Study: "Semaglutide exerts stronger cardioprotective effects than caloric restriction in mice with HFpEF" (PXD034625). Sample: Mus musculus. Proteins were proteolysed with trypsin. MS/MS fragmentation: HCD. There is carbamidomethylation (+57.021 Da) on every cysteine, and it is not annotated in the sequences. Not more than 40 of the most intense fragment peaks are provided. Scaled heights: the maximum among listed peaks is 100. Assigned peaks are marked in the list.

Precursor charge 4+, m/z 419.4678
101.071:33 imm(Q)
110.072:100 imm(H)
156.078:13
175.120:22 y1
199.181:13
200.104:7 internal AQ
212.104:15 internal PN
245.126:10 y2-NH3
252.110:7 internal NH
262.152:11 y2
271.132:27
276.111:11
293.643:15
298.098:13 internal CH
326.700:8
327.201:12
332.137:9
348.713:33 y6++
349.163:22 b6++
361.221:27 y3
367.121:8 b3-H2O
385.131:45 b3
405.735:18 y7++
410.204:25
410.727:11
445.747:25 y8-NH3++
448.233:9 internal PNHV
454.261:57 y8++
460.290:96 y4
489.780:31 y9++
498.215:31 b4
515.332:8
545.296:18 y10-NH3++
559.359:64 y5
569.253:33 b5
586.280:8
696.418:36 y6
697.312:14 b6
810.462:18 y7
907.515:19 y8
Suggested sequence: SCHLAQAPNHVVVSR [99%]
Modifications: only the fixed ones
Molecular formula: C70H115N25O21S
Calculated mass: 1673.8420 Da
Matched intensity: 84%
Backbone bonds with an ion: 12 of 14
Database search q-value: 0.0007